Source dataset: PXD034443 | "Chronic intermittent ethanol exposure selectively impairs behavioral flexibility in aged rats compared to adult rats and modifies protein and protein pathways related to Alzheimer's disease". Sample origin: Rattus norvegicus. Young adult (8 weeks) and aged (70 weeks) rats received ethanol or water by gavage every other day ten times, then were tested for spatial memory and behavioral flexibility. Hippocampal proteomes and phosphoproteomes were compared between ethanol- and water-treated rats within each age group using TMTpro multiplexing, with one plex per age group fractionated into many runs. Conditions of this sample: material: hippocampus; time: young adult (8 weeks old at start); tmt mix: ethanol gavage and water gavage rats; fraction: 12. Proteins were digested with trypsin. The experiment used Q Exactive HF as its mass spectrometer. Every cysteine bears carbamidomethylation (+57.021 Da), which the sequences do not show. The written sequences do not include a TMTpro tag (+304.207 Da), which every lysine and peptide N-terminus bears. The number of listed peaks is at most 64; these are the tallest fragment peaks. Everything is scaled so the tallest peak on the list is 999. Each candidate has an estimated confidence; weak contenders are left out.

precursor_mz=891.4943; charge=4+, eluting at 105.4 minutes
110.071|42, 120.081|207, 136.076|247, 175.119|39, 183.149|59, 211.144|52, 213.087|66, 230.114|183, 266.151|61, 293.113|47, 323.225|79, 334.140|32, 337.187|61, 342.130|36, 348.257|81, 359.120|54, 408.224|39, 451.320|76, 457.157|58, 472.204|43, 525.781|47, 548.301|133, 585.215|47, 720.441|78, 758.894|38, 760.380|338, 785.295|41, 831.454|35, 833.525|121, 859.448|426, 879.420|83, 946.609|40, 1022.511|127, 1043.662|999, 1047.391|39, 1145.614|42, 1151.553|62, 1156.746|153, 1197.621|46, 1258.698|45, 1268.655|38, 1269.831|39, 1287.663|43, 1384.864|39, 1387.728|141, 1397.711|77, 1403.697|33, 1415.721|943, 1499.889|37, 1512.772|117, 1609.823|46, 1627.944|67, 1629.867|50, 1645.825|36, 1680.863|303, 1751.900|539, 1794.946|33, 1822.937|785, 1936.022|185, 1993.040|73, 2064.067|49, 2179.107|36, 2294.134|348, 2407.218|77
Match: AQEARPEGGSQPPAAAIGADDLLPILSFVVLR [very high, 99%]
Modified residues: only the fixed ones | Formula: C153[13C]7H261N41[15N]2O48 | Backbone bonds with an ion: 18 of 31 | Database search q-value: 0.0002 | Source protein: Similar to chromosome 16 open reading frame 7 (Predicted), isoform CRA_a (Vps9d1, A6IZX4) | Organism: Rattus norvegicus | Order not shown by the fragments: A1-S10, S27-L31
Fragment matches:
120.081 imm. F
175.119 y1
183.149 internal LP-CO
211.144 internal LP
266.151 internal PPA
337.187 internal PPAA
348.257 a1
359.120 internal GADD
408.224 internal PPAAA
720.441 y6
833.525 y7
946.609 y8
1043.662 y9
1156.746 y10
1269.831 y11
1287.663 b10
1384.864 y12
1387.728 a11
1397.711 b11-H2O
1415.721 b11
1499.889 y13
1512.772 b12
1609.823 b13
1627.944 y15
1629.867 b30-NH3++
1680.863 b14
1751.900 b15
1794.946 a16
1822.937 b16
1936.022 b17
1993.040 b18
2064.067 b19
2179.107 b20
2294.134 b21
2407.218 b22